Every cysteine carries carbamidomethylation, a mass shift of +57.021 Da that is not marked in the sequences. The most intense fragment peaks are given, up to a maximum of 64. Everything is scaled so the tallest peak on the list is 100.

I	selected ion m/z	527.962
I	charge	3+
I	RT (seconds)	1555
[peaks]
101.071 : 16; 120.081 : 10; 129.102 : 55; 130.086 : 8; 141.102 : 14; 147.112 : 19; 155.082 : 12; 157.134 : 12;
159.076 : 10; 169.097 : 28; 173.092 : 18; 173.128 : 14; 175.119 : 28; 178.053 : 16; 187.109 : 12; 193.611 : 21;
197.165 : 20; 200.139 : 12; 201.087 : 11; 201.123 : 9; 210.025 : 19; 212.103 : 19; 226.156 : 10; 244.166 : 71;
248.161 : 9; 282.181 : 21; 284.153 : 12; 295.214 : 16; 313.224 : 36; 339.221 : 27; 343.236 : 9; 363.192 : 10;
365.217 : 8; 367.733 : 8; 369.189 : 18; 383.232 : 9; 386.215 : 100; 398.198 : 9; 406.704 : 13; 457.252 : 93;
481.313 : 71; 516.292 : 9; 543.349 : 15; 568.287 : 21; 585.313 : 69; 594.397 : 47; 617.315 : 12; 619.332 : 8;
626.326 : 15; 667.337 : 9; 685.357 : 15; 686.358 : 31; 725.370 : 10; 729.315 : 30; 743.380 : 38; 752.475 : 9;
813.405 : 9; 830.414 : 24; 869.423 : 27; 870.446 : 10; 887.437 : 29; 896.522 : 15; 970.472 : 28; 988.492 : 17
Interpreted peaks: 175.119 (y1 +R) | 386.215 (y3 +PN) | 193.611 (y3++) | 457.252 (y4 +A) | 585.313 (y5 +Q) | 686.358 (y6 +T) | 743.380 (y7 +G) | 830.414 (y8 +S) | 887.437 (y9 +G) | 988.492 (y10 +T) | 200.139 (b2 +KA) | 313.224 (b3 +L) | 481.313 (b5 +PA) | 594.397 (b6 +L) | 752.475 (b8 +TG) | 896.522 (b10 +SG) | 369.189 (y3-NH3) | 568.287 (y5-NH3) | 725.370 (y7-H2O) | 363.192 (y7-H2O++) | 406.704 (y8-H2O++) | 869.423 (y9-H2O) | 970.472 (y10-H2O) | 626.326 (y13-H2O++) | 295.214 (b3-H2O) | 339.221 (b7-H2O++) | 367.733 (b8-H2O++) | 141.102 (internal PA-CO) | 159.076 (internal TG) | 169.097 (internal PA) | 212.103 (internal PN) | 282.181 (internal ALP) | 383.232 (internal PALT) | 101.071 (immonium Q)
Suggested sequence: KALPALTGSGTQAPNR - secure, 99%
Formula: C67H116N22O22; Share of listed intensity explained: 66%; Cleavages seen: 12 of 15; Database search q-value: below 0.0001; Taxon: Mus musculus; Order taken from the database: K1-A2, P4-A5, P14-N15

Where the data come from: The analysed material came from Mus musculus. Sample conditions: material: keratinocytes; genotype: Cre-inducible TurboID-MAP3K1 transgenic. Protease for the digest: trypsin. Run on Orbitrap Eclipse, fragmented with HCD.